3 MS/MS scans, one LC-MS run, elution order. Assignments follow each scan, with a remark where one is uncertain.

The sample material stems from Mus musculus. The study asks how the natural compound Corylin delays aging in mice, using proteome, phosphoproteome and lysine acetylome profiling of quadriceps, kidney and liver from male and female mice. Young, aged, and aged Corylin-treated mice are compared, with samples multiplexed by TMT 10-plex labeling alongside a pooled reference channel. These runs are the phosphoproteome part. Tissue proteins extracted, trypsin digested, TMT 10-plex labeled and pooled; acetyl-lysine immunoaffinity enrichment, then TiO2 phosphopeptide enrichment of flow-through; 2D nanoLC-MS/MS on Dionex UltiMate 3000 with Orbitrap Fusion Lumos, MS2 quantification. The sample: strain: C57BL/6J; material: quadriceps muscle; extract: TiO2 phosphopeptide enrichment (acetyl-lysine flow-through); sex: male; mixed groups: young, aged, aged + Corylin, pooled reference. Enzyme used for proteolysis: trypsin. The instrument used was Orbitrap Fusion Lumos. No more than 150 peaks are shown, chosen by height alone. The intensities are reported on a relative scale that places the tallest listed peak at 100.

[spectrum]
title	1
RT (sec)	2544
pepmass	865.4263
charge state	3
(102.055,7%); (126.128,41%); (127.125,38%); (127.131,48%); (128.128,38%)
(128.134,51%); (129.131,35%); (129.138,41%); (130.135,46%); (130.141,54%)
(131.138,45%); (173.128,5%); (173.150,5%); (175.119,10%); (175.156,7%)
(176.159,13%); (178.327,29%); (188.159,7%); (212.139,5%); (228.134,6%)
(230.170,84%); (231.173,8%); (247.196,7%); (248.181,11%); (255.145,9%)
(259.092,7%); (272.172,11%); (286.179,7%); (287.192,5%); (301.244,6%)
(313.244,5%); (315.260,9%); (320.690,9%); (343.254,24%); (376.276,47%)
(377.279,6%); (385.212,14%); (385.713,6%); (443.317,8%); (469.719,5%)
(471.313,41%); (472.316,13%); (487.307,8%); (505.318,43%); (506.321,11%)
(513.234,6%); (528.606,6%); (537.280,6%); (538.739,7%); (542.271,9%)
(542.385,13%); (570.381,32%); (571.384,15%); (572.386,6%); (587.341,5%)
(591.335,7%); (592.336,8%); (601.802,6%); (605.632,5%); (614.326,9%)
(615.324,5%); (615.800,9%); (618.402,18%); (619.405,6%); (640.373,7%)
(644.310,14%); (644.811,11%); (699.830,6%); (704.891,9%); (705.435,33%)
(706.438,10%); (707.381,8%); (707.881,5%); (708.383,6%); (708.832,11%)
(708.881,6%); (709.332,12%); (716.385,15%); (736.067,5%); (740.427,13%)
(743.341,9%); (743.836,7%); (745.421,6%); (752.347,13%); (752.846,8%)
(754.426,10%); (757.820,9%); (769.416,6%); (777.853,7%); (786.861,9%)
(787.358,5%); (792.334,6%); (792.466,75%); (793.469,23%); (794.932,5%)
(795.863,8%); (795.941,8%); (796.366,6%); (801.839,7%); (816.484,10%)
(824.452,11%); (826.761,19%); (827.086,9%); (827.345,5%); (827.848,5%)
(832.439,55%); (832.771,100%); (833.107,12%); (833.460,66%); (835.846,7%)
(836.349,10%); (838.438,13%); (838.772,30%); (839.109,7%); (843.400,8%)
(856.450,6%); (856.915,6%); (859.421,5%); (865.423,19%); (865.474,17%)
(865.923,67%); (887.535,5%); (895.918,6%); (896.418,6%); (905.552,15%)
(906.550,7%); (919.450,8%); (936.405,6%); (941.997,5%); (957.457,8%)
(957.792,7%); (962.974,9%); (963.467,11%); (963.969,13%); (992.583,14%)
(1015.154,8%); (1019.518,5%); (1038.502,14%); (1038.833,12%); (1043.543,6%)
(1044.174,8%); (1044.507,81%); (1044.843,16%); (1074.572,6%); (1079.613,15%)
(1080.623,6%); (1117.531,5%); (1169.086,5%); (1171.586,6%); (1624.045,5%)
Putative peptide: (+229.16)-RANS(+79.97)EASSSEGQ(+0.98)SSLSSLEK(+229.16) at M+1
Estimated confidence: strong, 90%
Other possibilities: none close
Peak annotations: 102.055 -> Imm-E, 126.128 -> reporter, 127.125 -> reporter, 127.131 -> reporter, 128.128 -> reporter, 128.134 -> reporter, 129.131 -> reporter, 129.138 -> reporter, 130.135 -> reporter, 130.141 -> reporter, 131.138 -> reporter, 230.170 -> intact tag, 231.173 -> intact tag 13C, 286.179 -> b3++, 320.690 -> b4-H3PO4++, 376.276 -> y1, 377.279 -> y1 13C, 385.212 -> b5-H3PO4++, 385.713 -> b5-H3PO4++ 13C, 469.719 -> b6++, 487.307 -> y2-H2O, 505.318 -> y2, 506.321 -> y2 13C, 513.234 -> b7++, 615.800 -> b10-H3PO4++, 618.402 -> y3, 619.405 -> y3 13C, 640.373 -> b4-H3PO4, 644.310 -> b11-H3PO4++, 644.811 -> b11-H3PO4++ 13C, 705.435 -> y4, 706.438 -> y4 13C, 708.832 -> b12-H3PO4++, 709.332 -> b12-H3PO4++ 13C, 752.347 -> b13-H3PO4++, 752.846 -> b13-H3PO4++ 13C, 757.820 -> b12++, 769.416 -> b5-H3PO4, 792.334 -> b13-H2O++, 792.466 -> y5, 793.469 -> y5 13C, 795.863 -> b14-H3PO4++, 796.366 -> b14-H3PO4++ 13C, 835.846 -> b14-H2O++, 836.349 -> b14-H2O++ 13C, 887.535 -> y6-H2O, 895.918 -> b16-H3PO4++, 896.418 -> b16-H3PO4++ 13C, 905.552 -> y6, 906.550 -> y6 13C, 919.450 -> y16-H2O++, 936.405 -> b16-NH3++, 992.583 -> y7, 1079.613 -> y8, 1080.623 -> y8 13C

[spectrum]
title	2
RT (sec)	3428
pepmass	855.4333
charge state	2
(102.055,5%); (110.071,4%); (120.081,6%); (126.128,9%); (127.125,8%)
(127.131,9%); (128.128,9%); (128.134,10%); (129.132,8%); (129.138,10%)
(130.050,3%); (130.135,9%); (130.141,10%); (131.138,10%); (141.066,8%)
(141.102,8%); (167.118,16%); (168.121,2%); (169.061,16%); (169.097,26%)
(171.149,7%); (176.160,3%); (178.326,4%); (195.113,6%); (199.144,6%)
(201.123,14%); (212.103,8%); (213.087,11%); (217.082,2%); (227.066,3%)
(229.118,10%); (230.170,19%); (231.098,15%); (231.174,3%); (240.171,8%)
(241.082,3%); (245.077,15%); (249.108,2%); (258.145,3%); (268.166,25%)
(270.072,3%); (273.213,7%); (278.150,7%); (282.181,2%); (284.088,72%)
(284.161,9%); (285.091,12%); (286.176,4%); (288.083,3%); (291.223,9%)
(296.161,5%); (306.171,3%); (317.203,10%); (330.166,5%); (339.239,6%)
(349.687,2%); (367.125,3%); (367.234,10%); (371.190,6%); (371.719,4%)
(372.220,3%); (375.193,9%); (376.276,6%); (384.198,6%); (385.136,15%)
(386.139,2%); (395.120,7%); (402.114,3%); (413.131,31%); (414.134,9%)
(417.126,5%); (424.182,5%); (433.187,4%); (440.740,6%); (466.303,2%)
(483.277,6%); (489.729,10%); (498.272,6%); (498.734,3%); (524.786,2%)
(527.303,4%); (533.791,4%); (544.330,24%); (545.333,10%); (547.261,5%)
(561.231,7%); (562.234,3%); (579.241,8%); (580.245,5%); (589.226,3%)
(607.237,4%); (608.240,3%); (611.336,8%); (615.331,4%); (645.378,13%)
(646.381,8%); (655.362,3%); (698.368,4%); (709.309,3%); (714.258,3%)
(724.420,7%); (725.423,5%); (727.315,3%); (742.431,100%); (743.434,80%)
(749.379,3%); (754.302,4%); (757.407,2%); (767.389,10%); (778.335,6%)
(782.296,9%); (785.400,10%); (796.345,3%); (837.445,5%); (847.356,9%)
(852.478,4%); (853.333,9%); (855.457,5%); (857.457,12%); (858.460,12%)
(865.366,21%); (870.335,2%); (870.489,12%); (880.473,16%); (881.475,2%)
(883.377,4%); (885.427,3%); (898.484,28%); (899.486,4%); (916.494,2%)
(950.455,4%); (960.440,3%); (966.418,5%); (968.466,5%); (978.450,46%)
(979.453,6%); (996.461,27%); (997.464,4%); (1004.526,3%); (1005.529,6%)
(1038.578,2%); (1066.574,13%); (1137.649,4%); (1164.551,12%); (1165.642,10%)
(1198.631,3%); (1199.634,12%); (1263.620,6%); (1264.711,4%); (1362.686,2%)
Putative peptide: (+229.16)-SPS(+79.97)QSSLPAVVVET
Estimated confidence: very strong, 98%
Other possibilities: none close
Peak annotations: 102.055 -> y1-H2O, 126.128 -> reporter, 127.125 -> reporter, 127.131 -> reporter, 128.128 -> reporter, 128.134 -> reporter, 129.132 -> reporter, 129.138 -> reporter, 130.135 -> reporter, 130.141 -> reporter, 131.138 -> reporter, 230.170 -> intact tag, 231.098 -> y2-H2O, 231.174 -> intact tag 13C, 249.108 -> y2, 268.166 -> internal PAV, 282.181 -> internal LPA, 317.203 -> b1, 330.166 -> y3-H2O, 367.234 -> internal PAVV, 466.303 -> internal PAVVV, 483.277 -> b3-H3PO4, 611.336 -> b4-H3PO4, 698.368 -> b5-H3PO4, 709.309 -> b4, 778.335 -> b5-H2O, 785.400 -> b6-H3PO4, 796.345 -> b5, 865.366 -> b6-H2O, 883.377 -> b6, 898.484 -> b7-H3PO4, 899.486 -> b7-H3PO4 13C, 968.466 -> a7, 978.450 -> b7-H2O, 979.453 -> b7-H2O 13C, 996.461 -> b7, 997.464 -> b7 13C, 1066.574 -> b9-H3PO4, 1164.551 -> b9, 1165.642 -> b10-H3PO4, 1198.631 -> y12-H3PO4, 1263.620 -> b10, 1264.711 -> b11-H3PO4, 1362.686 -> b11

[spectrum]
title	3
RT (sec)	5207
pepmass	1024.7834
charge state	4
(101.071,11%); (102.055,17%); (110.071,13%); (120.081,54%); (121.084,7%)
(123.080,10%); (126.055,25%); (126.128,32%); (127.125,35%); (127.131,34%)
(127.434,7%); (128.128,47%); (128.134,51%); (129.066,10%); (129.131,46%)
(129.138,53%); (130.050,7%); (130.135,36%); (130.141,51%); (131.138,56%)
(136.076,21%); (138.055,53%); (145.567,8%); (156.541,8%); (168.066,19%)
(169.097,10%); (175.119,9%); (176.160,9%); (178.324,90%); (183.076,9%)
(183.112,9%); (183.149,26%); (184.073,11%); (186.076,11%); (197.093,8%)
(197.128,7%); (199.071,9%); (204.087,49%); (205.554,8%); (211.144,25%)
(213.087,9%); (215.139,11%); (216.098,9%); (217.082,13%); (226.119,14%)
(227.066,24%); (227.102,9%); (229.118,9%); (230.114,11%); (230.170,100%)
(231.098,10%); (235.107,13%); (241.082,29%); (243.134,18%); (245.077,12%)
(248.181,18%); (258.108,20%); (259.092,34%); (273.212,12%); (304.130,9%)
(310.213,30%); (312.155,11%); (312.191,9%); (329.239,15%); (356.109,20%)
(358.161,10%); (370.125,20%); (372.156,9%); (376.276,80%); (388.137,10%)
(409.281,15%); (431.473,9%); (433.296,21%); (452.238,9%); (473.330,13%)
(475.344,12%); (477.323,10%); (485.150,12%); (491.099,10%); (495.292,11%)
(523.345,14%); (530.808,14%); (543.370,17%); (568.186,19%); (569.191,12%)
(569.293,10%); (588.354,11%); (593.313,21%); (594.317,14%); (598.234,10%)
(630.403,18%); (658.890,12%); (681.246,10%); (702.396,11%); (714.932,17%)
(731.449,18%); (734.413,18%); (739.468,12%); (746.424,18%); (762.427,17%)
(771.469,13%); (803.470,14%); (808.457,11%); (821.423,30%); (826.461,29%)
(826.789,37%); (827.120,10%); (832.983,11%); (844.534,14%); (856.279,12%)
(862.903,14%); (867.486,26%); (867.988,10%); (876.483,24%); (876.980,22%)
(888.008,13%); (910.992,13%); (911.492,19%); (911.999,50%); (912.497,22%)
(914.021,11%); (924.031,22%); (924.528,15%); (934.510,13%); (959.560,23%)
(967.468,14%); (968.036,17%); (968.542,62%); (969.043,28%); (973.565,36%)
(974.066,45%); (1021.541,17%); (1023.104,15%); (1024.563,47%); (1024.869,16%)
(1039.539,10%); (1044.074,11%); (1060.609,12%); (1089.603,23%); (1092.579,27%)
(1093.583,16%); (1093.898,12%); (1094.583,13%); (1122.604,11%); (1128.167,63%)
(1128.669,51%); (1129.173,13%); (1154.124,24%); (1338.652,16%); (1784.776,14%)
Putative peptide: (+229.16)-VTLSTLDTC(+45.99)ESSFT(+79.97)PLVVIELAQDVK(+229.16)DETK(+229.16) at M+1
Estimated confidence: weak, 50%
Other possibilities: (+229.16)-VTLSTLDTC(+45.99)ESS(+79.97)FTPLVVIELAQDVK(+229.16)DETK(+229.16) at M+1, very weak, 30%; (+229.16)-VTLSTLDTC(+45.99)ES(+79.97)SFTPLVVIELAQDVK(+229.16)DETK(+229.16) at M+1, very weak, 15%
The peaks do not settle the modification site.
Peak annotations under the best match: 101.071 -> Imm-Q, 102.055 -> Imm-E, 120.081 -> Imm-F, 121.084 -> Imm-F 13C, 126.128 -> reporter, 127.125 -> reporter, 127.131 -> reporter, 128.128 -> reporter, 128.134 -> reporter, 129.131 -> reporter, 129.138 -> reporter, 130.135 -> reporter, 130.141 -> reporter, 131.138 -> reporter, 230.170 -> intact tag, 310.213 -> internal PLV, 329.239 -> b1, 376.276 -> y1, 409.281 -> internal PLVV, 477.323 -> y2, 543.370 -> b3, 588.354 -> y3-H2O, 630.403 -> b4, 702.396 -> y8-NH3++, 731.449 -> b5, 746.424 -> y9++, 844.534 -> b6, 867.486 -> y11++, 867.988 -> y11++ 13C, 924.031 -> y12++, 924.528 -> y12++ 13C, 959.560 -> b7, 973.565 -> y13++, 974.066 -> y13++ 13C, 1023.104 -> y14++, 1060.609 -> b8, 1128.167 -> y16++, 1128.669 -> y16++ 13C, 1129.173 -> y16++ 13C2, 1338.652 -> b10